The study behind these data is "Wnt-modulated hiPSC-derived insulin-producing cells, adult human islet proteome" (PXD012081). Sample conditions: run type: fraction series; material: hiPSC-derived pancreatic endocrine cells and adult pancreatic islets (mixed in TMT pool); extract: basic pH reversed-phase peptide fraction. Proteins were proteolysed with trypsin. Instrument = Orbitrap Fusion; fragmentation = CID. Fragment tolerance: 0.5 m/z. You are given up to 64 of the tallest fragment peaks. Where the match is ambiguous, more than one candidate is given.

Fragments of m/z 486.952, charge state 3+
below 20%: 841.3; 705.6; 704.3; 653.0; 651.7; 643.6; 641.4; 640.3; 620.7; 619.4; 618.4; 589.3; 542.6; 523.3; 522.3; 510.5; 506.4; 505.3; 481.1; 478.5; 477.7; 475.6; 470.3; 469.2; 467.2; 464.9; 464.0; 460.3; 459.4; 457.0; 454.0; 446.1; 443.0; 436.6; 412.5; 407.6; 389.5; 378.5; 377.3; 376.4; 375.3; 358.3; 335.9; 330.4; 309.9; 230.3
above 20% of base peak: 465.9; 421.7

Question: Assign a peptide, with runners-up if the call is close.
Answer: [TMT6plex]-GAFLSYSQK[TMT6plex]
Assignment confidence: 85%

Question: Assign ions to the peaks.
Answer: y1 = 376.4 | y1 isotope = 377.3 | y5(2+) = 421.7 | parent-H2O(3+) = 481.1 | b3 = 505.3 | b3 isotope = 506.4 | b4 = 618.4 | b4 isotope = 619.4 | b5 = 705.6

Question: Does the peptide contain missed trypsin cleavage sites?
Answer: The peptide contains none.

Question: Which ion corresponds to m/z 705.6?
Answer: The ion at m/z 705.6 is b5, corresponding to the first 5 residues (GAFLS), charge 1+.

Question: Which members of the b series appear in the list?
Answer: b3, b4 and b5.